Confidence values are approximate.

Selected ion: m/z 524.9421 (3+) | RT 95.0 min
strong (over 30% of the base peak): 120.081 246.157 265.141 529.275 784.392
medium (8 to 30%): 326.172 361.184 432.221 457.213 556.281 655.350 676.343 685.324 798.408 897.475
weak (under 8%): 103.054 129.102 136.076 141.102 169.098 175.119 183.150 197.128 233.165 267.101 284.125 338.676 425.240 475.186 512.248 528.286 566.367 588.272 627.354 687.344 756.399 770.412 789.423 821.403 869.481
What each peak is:
120.08  Imm-F
141.10  int. PA-CO
169.10  int. PA
175.12  y(1)
197.13  b(2)
246.16  y(2)
265.14  y(5)^2
284.13  int. PAD
326.17  int. PID
338.68  y(6)^2
361.18  y(3)
425.24  b(4)
432.22  y(4)
457.21  int. PIDM
475.19  int. DMVE
512.25  y(5)-NH3
528.29  a(5)
529.28  y(5)
556.28  b(5)
627.35  a(6)
655.35  b(6)
676.34  y(6)
685.32  int. PIDMVE
756.40  a(7)
784.39  b(7)
789.42  y(7)
869.48  a(8)
897.48  b(8)
Interpretation: VPIDMVELFPADAR (secure, 99%)
Modifications: none; Molecular formula: C71H113N17O21S; Theoretical neutral mass: 1571.8018 Da; Precursor mass error: +1.7 ppm; Share of listed intensity explained: 91%; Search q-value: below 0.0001; Protein match: C3H1-type domain-containing protein (TGME49_247450, A0A125YQ84); Neutral mass: 1571.804 Da

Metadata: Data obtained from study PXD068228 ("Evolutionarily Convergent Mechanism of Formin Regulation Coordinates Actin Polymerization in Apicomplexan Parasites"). The sample analysed here came from Toxoplasma gondii ME49. The sample: strain: ME49; extract: in-gel tryptic digest. Enzymatic digestion was performed using trypsin. Data acquired on Orbitrap Eclipse.